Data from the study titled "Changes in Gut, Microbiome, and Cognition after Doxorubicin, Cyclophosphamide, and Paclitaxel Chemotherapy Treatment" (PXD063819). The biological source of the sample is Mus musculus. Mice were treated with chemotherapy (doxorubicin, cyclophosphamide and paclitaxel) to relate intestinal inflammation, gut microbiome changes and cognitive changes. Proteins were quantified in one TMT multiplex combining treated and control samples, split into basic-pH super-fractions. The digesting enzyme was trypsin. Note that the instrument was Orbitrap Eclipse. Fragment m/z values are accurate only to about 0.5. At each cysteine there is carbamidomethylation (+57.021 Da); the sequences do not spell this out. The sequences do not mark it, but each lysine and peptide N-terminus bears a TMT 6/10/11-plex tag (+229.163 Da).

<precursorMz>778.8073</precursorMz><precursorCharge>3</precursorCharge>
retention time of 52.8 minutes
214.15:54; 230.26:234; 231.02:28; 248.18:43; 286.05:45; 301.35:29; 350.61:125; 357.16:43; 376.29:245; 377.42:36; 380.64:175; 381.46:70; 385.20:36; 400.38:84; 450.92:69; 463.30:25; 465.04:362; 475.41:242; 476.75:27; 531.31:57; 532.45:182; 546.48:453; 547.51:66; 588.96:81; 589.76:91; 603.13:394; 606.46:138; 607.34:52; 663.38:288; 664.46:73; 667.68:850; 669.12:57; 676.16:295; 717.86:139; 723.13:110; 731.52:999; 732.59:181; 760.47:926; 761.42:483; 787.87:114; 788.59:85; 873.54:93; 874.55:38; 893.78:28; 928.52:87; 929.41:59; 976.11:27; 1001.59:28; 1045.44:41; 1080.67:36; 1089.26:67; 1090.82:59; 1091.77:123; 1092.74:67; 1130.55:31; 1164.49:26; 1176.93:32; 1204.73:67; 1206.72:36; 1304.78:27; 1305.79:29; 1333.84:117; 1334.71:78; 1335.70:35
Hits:
1) LKVEYLEQLPGMVK (high)
Modifications: only the fixed ones
Elemental formula: C100[13C]12H187N20[15N]3O27S
Precursor error: -0.0 ppm
Explained intensity: 73%
Organism: Mus musculus
Order taken from the database: L1-K2
Fragment ions:
214.15:54 (?); 230.26:234 (?); 231.02:28 (?); 248.18:43 (?); 286.05:45 (?); 301.35:29 (?); 350.61:125 (b2++); 357.16:43 (?); 376.29:245 (y1); 377.42:36 (y1 iso1); 380.64:175 (y5++); 381.46:70 (?); 385.20:36 (?); 400.38:84 (b3++); 450.92:69 (?); 463.30:25 (?); 465.04:362 (b4++); 475.41:242 (y2); 476.75:27 (?); 531.31:57 (?); 532.45:182 (?); 546.48:453 (b5++); 547.51:66 (?); 588.96:81 (?); 589.76:91 (?); 603.13:394 (b6++); 606.46:138 (y3); 607.34:52 (y3 iso1); 663.38:288 (y4); 664.46:73 (y4 iso1); 667.68:850 (b7++); 669.12:57 (?); 676.16:295 (?); 717.86:139 (?); 723.13:110 (?); 731.52:999 (b8++); 732.59:181 (?); 760.47:926 (y5); 761.42:483 (y5 iso1); 787.87:114 (b9++); 788.59:85 (?); 873.54:93 (y6); 874.55:38 (y6 iso1); 893.78:28 (?); 928.52:87 (b4); 929.41:59 (b4 iso1); 976.11:27 (?); 1001.59:28 (y7); 1045.44:41 (?); 1080.67:36 (?); 1089.26:67 (?); 1090.82:59 (?); 1091.77:123 (b5); 1092.74:67 (b5 iso1); 1130.55:31 (y8); 1164.49:26 (?); 1176.93:32 (?); 1204.73:67 (b6); 1206.72:36 (?); 1304.78:27 (?); 1305.79:29 (?); 1333.84:117 (b7); 1334.71:78 (b7 iso1); 1335.70:35 (?)